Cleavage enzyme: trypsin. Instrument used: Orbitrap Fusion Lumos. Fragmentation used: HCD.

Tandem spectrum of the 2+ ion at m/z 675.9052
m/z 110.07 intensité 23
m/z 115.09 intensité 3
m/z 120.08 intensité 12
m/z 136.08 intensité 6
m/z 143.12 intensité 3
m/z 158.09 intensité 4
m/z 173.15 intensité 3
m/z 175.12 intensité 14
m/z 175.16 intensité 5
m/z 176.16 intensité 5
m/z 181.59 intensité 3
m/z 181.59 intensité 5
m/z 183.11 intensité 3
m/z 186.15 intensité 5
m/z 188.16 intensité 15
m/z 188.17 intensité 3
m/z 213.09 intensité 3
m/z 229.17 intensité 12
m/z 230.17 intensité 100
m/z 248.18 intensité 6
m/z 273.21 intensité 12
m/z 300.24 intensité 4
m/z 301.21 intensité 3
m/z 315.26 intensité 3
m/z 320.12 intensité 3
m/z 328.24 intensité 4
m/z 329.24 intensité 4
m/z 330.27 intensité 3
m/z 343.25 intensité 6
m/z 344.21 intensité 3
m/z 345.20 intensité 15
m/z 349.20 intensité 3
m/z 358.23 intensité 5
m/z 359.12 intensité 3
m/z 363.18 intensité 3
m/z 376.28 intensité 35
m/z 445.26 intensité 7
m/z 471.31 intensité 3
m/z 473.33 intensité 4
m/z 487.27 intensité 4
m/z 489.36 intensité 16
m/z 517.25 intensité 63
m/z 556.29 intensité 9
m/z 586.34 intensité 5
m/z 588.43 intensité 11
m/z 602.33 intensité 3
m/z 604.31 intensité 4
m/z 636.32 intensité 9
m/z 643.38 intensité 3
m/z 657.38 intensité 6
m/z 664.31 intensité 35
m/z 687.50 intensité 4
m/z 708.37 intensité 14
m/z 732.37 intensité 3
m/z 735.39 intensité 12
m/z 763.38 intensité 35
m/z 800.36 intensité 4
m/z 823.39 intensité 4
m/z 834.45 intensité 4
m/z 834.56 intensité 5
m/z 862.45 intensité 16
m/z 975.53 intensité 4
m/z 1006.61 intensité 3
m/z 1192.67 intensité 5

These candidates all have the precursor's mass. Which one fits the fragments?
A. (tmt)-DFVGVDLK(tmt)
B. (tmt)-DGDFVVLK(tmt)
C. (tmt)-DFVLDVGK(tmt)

Option B, (tmt)-DGDFVVLK(tmt).

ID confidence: confident
Peak annotations: cleaved tag 230.17, b3+ 517.25, b4+ 664.31, y1+ 376.28, b5+ 763.38, y2+ 489.36, b6+ 862.45, b1+ 345.20, Imm-F 120.08, a5+ 735.39, y3+ 588.43, a4+ 636.32, y5+ 834.56, b7+ 975.53, a6+ 834.45, y4+ 687.50, int GDF 320.12, y7+ 1006.61